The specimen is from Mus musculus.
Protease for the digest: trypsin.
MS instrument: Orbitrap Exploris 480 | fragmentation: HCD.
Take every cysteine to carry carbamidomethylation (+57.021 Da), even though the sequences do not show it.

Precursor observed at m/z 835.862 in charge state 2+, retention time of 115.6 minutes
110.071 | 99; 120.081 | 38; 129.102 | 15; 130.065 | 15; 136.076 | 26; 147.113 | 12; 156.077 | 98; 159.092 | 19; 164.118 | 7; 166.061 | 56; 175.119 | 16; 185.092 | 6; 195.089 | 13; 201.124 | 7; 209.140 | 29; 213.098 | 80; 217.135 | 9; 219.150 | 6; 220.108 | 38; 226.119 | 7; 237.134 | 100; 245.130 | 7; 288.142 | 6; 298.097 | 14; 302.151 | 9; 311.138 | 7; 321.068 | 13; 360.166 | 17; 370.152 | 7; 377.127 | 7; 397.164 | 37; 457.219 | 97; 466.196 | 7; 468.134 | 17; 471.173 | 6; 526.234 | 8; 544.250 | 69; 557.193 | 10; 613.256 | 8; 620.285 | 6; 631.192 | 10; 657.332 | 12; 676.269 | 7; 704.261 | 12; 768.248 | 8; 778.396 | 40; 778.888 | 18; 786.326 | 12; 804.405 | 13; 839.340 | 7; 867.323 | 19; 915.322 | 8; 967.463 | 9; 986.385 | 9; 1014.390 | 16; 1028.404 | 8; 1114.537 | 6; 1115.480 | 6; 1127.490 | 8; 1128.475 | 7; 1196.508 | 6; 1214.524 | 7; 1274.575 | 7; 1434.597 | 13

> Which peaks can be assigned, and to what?
y1 +H at 156.077, y2 +G at 213.098, y3 +F at 360.166, y4 +P at 457.219, y5 +S at 544.250, y6 +I at 657.332, y7 +F at 804.405, y8 +Y at 967.463, y9 +F at 1114.537, y10 +C at 1274.575, y11 +C at 1434.597, y12++ +H at 786.326, b2 +VH at 237.134, b3 +C at 397.164, b4 +C at 557.193, b5 +F at 704.261, b6 +Y at 867.323, b7 +F at 1014.390, b8 +I at 1127.490, b9 +S at 1214.524, y2-H2O at 195.089, y5-H2O at 526.234, b9-H2O at 1196.508, a2 at 209.140, a5 at 676.269, int. SP at 185.092, int. IS at 201.124, int. PF-CO at 217.135, int. PF at 245.130, int. HC at 298.097, int. PFG at 302.151, int. FY at 311.138, int. CC at 321.068, int. CCF at 468.134, imm(H) at 110.071, imm(F) at 120.081, imm(Y) at 136.076

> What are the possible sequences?
VHCCFYFISPFGH
ID confidence: 99%
Runners-up: none in contention

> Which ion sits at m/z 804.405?
The peak at m/z 804.405 is the ion y7, which here means the last 7 residues (FISPFGH), charge 1+.

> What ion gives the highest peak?
The peak at m/z 237.134 is b2: the first 2 residues (VH), charge 1+.